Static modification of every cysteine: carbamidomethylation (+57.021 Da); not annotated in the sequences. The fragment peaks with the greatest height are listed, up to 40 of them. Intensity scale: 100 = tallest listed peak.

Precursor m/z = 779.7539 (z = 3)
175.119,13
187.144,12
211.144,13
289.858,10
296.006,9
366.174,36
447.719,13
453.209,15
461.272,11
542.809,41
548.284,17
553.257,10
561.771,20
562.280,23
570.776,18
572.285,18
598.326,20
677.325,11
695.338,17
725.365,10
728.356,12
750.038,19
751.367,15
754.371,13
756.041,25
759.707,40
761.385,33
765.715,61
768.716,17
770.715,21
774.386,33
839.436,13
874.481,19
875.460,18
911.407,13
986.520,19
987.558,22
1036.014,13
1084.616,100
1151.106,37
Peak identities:
461.272,y4
598.326,y5 +H
761.385,y6 +Y
874.481,y7 +L
987.558,y8 +L
1084.616,y9 +P
542.809,y9++
366.174,b3 +IDH
453.209,b4 +S
695.338,b6 +IE
911.407,b8 +TD
570.776,b10++ +KT
548.284,b5-H2O
677.325,b6-H2O
561.771,b10-H2O++
211.144,LP internal
Likeliest peptide: IDHSIETDKTLPLLYHTNVK
Posterior probability: 0.99
Chemical formula: C105H169N27O33
Calculated monoisotopic mass: 2336.2376 Da
Share of listed intensity explained: 46%
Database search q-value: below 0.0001
Protein: (3R)-hydroxymyristoyl-ACP dehydratase (fabZ, A0ABM5LTM0)
Residues: 76-95
Species: Bacillus atrophaeus
Observed mass: 2336.240 Da
Order taken from the database: I1-H3, I5-E6, T7-D8, K9-T10, T17-K20

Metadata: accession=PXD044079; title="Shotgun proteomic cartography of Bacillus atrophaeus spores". Sample: Bacillus atrophaeus ATCC 9372. The sample: strain: ATCC 9372; material: spores; extract: SDS-PAGE single band, trypsin digest. Digested with trypsin. Mass spectrometer: Q Exactive HF.